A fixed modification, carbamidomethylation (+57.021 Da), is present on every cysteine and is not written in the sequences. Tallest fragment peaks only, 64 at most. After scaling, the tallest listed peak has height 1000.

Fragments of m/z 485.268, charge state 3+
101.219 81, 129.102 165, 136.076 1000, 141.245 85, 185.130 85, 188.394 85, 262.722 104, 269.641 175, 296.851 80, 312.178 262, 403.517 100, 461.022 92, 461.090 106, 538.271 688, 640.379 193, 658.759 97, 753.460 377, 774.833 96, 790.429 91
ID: RGELLALYPEHR
Estimated confidence: 0.90
Chemical formula: C65H104N20O18
Share of listed intensity explained: 70%
Backbone bonds with an ion: 4 of 11
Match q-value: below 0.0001
Taxon: Nitrososphaera viennensis
Explained peaks: {"312.178": "y2", "538.271": "y4", "269.641": "y4^2", "640.379": "b6", "753.460": "b7", "185.130": "int. LA", "136.076": "Imm-Y"}

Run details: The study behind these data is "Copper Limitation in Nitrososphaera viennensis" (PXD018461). The sample analysed here came from Nitrososphaera viennensis EN76. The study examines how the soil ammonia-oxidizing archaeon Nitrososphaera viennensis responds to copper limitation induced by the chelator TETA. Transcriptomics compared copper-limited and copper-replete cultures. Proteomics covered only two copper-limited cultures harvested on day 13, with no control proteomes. Experimental condition: strain: EN76; material: cells; treatment: copper limitation (TETA chelator); time: 13 days; extract: TRIzol protein extract. Protease used: trypsin. The instrument in this experiment was Q Exactive Plus. Fragments with a clear isotope pattern were recalculated as singly charged ions.